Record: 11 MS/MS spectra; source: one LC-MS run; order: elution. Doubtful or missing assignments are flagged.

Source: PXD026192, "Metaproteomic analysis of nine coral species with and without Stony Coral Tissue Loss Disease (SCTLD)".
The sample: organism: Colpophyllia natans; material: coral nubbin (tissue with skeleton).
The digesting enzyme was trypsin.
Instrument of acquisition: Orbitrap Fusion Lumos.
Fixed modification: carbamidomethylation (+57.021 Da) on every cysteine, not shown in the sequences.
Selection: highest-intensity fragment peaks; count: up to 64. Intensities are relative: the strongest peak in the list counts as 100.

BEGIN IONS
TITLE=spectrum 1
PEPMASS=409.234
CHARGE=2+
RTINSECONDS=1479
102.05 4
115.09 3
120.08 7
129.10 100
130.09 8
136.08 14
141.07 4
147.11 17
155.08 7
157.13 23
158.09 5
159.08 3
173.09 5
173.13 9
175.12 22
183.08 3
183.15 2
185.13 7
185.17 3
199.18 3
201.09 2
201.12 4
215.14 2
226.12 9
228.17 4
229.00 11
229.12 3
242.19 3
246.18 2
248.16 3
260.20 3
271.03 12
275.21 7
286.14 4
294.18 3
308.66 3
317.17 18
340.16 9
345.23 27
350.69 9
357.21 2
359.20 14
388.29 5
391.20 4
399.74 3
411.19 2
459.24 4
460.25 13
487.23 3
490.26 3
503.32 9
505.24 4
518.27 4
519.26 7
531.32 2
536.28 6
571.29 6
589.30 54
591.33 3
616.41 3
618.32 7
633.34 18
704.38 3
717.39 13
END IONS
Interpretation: VKEDGIR at M+1
Estimated confidence: confident
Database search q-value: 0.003
Peak identities: 102.05: immonium E; 158.09: y1-NH3+; 175.12: y1+; 228.17: b2+; 286.14: DGI internal; 345.23: y3+; 350.69: y6-NH3++; 357.21: b3+; 359.20: y6++; 460.25: y4+; 571.29: y5-H2O+; 589.30: y5+; 717.39: y6+

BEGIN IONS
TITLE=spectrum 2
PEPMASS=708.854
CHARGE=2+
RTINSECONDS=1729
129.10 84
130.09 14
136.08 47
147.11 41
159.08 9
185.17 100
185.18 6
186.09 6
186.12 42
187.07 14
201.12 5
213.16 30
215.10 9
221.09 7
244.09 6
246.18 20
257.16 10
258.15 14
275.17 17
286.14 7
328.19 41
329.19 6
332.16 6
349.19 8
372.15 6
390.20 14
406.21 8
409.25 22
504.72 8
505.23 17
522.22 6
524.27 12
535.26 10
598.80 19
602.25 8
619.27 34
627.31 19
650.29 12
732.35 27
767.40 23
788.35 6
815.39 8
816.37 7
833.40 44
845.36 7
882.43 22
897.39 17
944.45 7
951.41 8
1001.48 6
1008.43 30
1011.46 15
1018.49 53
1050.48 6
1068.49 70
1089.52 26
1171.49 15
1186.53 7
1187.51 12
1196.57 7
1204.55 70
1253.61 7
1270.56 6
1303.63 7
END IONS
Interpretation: unassigned

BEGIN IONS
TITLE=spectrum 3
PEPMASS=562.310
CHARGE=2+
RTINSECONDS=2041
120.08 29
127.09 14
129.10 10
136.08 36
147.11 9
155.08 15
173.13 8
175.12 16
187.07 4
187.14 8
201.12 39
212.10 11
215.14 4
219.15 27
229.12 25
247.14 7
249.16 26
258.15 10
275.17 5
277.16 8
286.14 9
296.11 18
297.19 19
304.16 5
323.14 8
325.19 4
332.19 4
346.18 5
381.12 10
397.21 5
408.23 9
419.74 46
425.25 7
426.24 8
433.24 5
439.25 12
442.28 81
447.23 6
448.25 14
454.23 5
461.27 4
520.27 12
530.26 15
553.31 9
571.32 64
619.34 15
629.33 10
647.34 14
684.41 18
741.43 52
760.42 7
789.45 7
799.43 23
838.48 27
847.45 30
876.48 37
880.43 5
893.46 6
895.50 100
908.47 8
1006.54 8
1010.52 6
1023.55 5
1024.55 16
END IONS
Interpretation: unassigned

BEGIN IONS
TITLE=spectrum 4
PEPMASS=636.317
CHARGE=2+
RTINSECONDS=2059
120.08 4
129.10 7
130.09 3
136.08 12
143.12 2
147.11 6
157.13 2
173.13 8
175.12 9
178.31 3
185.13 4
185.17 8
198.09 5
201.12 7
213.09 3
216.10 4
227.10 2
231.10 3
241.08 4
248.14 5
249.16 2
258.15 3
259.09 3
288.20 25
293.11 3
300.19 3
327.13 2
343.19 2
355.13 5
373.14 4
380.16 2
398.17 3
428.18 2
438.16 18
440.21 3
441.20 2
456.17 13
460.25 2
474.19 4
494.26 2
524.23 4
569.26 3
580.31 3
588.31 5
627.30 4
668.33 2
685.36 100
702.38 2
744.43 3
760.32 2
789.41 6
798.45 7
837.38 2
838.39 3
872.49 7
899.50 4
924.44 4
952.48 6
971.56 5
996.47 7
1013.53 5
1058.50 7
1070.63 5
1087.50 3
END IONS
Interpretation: ED(+14.02)NTLPGAGDIR
Estimated confidence: tentative
Alternative assignments: E(+14.02)DNTLPGAGDIR, doubtful
Localization is not certain.
Peak identities under the best match: 175.12: y1+; 198.09: NT-H2O internal; 216.10: NT internal; 231.10: a2+; 241.08: b2-H2O+; 259.09: b2+; 288.20: y2+; 343.19: y7++; 355.13: b3-H2O+; 373.14: b3+; 398.17: PGAGD internal; 456.17: b4-H2O+; 460.25: y4+; 474.19: b4+; 569.26: b5-H2O+; 588.31: y6+; 668.33: y7-NH3+; 685.36: y7+; 798.45: y8+; 899.50: y9+; 1013.53: y10+

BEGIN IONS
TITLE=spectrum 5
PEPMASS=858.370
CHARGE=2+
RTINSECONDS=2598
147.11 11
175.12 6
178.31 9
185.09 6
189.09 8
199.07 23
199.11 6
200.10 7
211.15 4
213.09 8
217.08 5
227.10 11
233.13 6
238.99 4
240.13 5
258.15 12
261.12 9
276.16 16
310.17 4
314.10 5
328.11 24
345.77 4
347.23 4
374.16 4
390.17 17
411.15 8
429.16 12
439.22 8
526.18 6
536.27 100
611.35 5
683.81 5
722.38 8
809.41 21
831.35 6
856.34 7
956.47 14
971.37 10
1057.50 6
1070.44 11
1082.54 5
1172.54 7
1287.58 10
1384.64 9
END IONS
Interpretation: unidentified

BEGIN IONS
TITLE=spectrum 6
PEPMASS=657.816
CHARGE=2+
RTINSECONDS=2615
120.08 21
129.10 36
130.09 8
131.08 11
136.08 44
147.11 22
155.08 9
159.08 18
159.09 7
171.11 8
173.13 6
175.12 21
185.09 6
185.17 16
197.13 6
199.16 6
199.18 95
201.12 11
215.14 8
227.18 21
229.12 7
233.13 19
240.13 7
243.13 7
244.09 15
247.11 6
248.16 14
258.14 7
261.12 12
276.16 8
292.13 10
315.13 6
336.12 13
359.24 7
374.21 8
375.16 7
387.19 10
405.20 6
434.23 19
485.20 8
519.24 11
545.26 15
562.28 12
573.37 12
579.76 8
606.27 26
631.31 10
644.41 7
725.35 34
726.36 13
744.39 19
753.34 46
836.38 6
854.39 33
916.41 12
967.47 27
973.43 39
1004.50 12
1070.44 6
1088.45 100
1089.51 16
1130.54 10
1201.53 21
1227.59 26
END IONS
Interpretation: no reliable match

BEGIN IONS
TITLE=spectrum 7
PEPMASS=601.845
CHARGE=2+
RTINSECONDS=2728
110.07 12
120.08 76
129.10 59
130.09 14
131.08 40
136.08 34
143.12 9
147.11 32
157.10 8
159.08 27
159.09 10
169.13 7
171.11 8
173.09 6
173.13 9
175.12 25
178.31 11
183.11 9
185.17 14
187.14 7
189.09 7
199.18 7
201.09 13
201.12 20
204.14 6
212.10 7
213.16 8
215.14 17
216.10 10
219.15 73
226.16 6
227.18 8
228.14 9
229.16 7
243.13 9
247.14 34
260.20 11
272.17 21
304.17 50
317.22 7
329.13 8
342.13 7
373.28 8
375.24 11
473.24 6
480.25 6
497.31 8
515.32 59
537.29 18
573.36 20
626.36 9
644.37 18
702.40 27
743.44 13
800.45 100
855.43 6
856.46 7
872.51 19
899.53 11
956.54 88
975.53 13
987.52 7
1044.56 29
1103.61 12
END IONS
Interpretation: no reliable match

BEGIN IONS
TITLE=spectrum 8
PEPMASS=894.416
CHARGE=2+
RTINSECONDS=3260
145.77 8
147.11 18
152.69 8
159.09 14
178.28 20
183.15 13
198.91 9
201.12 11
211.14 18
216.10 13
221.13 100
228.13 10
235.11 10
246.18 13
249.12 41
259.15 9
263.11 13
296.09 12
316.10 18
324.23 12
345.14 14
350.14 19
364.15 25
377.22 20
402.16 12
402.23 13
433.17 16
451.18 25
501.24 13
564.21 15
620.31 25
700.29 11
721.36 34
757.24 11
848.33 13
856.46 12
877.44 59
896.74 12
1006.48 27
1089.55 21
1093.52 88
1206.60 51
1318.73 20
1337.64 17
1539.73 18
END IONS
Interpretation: no peptide assigned

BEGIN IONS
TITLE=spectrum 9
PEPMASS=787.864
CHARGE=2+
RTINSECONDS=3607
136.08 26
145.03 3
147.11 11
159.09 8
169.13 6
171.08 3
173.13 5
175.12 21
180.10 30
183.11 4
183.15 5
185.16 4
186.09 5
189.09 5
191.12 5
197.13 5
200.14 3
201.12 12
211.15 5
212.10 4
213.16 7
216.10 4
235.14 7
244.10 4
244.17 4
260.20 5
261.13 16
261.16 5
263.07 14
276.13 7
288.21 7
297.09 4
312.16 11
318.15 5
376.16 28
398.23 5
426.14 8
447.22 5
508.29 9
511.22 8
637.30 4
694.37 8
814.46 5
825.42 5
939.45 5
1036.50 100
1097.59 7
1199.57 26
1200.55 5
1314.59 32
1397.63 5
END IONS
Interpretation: IM(+15.99)DYPNMWGYVR(+14.02)
Estimated confidence: doubtful
Peak identities: 136.08: immonium Y; 159.09: immonium W; 197.13: b2-CH4SO+; 212.10: PN internal; 261.13: b2+; 263.07: M(+15.99)D internal; 288.21: y2+; 312.16: b3-CH4SO+; 376.16: b3+; 508.29: y4+; 694.37: y5+; 825.42: y6+; 939.45: y7+; 1036.50: y8+; 1199.57: y9+; 1314.59: y10+; 1397.63: y11-CH4SO+

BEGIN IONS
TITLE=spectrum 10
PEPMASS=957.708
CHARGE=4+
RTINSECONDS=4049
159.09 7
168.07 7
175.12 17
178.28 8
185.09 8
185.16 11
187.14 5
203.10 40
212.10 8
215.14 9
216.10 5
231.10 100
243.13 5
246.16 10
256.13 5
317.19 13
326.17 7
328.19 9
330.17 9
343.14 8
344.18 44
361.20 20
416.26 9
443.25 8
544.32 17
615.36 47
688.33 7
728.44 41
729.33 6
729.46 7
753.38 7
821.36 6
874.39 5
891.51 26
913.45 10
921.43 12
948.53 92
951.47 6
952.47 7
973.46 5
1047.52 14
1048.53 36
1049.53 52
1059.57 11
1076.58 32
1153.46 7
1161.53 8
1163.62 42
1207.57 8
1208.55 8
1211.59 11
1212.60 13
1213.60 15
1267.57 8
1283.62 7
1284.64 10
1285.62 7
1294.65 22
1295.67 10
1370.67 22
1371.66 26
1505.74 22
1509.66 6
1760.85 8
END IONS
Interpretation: no confident match

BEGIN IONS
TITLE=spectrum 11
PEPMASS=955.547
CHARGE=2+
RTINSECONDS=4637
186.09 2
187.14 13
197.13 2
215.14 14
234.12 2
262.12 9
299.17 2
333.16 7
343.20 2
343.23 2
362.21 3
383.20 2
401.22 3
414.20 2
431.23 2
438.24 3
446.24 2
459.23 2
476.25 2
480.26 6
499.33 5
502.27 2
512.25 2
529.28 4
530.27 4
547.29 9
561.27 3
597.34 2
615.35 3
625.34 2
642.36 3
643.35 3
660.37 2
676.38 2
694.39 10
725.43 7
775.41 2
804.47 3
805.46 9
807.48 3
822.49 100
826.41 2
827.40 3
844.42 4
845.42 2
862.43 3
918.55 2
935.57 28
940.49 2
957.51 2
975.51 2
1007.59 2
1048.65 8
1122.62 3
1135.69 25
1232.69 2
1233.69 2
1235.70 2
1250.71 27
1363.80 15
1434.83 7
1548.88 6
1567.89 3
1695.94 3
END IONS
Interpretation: TLFNALDAILPPER(+14.02)PTK
Estimated confidence: doubtful
Alternative assignments: TLFNALDAILPPE(+14.02)RPTK, doubtful
Localization is not certain.
Peak identities under the best match: 187.14: a2+; 197.13: b2-H2O+; 215.14: b2+; 299.17: NAL internal; 333.16: FNA internal; 362.21: b3+; 414.20: NALD internal; 446.24: LFNA internal; 459.23: b4-NH3+; 476.25: b4+; 529.28: b5-H2O+; 530.27: b5-NH3+; 547.29: b5+; 642.36: b6-H2O+; 643.35: b6-NH3+; 660.37: b6+; 1135.69: y10+; 1232.69: y11-H2O+; 1233.69: y11-NH3+; 1250.71: y11+; 1363.80: y12+; 1434.83: y13+; 1548.88: y14+; 1695.94: y15+